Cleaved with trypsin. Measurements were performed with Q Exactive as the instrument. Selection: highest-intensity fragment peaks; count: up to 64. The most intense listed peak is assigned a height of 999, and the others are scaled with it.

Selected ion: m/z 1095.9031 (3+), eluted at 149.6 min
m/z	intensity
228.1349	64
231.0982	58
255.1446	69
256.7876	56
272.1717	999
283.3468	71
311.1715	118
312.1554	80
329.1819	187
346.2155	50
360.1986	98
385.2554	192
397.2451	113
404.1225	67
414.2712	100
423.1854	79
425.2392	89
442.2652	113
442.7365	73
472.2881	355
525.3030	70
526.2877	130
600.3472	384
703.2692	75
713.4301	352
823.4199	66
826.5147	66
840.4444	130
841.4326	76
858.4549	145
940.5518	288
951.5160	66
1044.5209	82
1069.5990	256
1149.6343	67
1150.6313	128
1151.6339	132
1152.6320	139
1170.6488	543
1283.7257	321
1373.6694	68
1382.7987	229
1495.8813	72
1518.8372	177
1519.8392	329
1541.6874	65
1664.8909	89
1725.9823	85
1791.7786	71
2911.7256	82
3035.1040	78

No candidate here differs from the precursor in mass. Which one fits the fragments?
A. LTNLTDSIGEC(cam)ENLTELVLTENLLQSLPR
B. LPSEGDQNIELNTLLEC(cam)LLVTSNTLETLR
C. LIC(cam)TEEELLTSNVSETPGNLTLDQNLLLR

A, peptide LTNLTDSIGEC(cam)ENLTELVLTENLLQSLPR. The counts of b and y ions that match are 17 for A, 1 for B and 1 for C.

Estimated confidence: 0.99
Interpreted peaks:
272.1717 y2
1170.6488 y10
600.3472 y5
472.2881 y4
713.4301 y6
1283.7257 y11
940.5518 y8
1069.5990 y9
1382.7987 y12
385.2554 y3
329.1819 b3
858.4549 b8
1152.6320 y10-H2O
526.2877 b5-NH3
840.4444 b8-H2O
311.1715 b3-H2O
442.2652 b4
414.2712 a4
425.2392 b4-NH3
1725.9823 y15
1044.5209 b10
312.1554 b3-NH3
841.4326 b8-NH3
1495.8813 y13
525.3030 b5-H2O
255.1446 y2-NH3
404.1225 internal C(cam)EN
826.5147 y7
228.1349 y4-NH3^2+
231.0982 internal TE